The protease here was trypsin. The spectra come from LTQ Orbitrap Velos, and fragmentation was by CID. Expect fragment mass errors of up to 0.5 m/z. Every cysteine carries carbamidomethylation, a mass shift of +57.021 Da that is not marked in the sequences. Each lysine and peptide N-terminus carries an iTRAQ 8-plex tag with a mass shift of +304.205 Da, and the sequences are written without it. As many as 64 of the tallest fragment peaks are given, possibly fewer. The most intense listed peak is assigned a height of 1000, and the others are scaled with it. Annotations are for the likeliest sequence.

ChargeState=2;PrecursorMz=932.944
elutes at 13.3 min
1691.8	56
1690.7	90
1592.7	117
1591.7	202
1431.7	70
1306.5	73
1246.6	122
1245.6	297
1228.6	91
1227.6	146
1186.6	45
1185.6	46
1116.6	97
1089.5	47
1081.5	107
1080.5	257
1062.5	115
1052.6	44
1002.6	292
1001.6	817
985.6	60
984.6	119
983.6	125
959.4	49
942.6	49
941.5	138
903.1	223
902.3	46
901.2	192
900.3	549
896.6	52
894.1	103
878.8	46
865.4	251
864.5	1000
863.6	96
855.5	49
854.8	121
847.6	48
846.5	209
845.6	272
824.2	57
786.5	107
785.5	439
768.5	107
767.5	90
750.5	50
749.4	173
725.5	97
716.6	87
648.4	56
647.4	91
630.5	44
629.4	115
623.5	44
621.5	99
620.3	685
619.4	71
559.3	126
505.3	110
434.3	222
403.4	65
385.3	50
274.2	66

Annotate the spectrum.
y2+ +VR 274.2
y3+ +E 403.4
y4+ +R 559.3
y6+ +PE 785.5
y8+ +SE 1001.6
y9+ +D 1116.6
y10+ +E 1245.6
y10++ 623.5
y12+ +AD 1431.7
y12++ 716.6
b1+ +E 434.3
b2+ +A 505.3
b3+ +D 620.3
b4+ +E 749.4
b5+ +D 864.5
b7+ +SE 1080.5
b9+ +PE 1306.5
b11+ +RE 1591.7
b12+ +V 1690.7
y3-H2O+ 385.3
y6-H2O+ 767.5
y6-NH3+ 768.5
y7-H2O+ 896.6
y8-H2O+ 983.6
y10-H2O+ 1227.6
b7-H2O+ 1062.5
a7+ 1052.6
b3+ isotope 621.5
b4+ isotope 750.5
y6+ isotope 786.5
b5+ isotope 865.4
y8+ isotope 1002.6
b7+ isotope 1081.5
y10+ isotope 1246.6
b11+ isotope 1592.7
b12+ isotope 1691.8

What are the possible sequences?
EADEDSEPEREVR (99%)